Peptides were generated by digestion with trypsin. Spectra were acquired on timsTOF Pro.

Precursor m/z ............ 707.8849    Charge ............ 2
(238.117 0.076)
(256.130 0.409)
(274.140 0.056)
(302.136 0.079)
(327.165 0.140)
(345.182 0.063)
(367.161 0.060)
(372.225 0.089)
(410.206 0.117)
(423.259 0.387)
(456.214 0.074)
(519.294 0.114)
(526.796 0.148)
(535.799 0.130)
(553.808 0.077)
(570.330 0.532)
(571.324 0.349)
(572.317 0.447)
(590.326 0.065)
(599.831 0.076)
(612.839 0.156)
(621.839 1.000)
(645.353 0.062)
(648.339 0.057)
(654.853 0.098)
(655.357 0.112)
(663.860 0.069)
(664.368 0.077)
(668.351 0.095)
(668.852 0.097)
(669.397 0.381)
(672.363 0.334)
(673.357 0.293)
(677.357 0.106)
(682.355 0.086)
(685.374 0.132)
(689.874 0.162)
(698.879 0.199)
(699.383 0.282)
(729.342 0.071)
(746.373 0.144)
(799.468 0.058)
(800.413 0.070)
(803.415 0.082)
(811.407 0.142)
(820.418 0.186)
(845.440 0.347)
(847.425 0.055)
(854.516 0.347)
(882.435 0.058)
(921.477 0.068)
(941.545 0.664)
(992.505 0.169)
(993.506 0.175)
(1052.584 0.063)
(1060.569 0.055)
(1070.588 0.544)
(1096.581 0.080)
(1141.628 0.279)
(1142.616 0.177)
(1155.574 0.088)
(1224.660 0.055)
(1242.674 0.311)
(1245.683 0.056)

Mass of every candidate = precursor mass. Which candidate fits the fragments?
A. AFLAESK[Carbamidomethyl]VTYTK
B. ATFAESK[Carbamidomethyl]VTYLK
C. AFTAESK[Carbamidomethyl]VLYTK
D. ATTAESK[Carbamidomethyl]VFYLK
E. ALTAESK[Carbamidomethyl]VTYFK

D
Looking at matched b and y ions, we get 1 for A, 6 for B, 1 for C, 18 for D and 1 for E.

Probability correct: 90%
Ions assigned:
b(3)-H2O+: 256.13
b(3)+: 274.14
int(TAE): 302.14
b(4)-H2O+: 327.17
b(4)+: 345.18
int(SK[Carbamidomethyl]V): 372.23
int(VFY): 410.21
y(3)+: 423.26
b(5)-H2O+: 456.21
int(SK[Carbamidomethyl]VF): 519.29
y(8)-H2O++: 526.80
y(8)++: 535.80
y(4)+: 570.33
y(9)++: 571.32
y(10)-H2O++: 612.84
y(10)++: 621.84
y(11)-NH3++: 663.86
y(11)-NH3++ 13C: 664.37
y(5)+: 669.40
y(11)++: 672.36
prec-H2O++: 698.88
prec-H2O++ 13C: 699.38
b(7)-NH3+: 729.34
b(7)+: 746.37
b(8)+: 845.44
y(6)+: 854.52
y(7)+: 941.55
b(9)+: 992.51
b(9)+ 13C: 993.51
y(8)-H2O+: 1052.58
y(8)+: 1070.59
y(9)+: 1141.63
b(10)+: 1155.57
y(10)-H2O+: 1224.66
y(10)+: 1242.67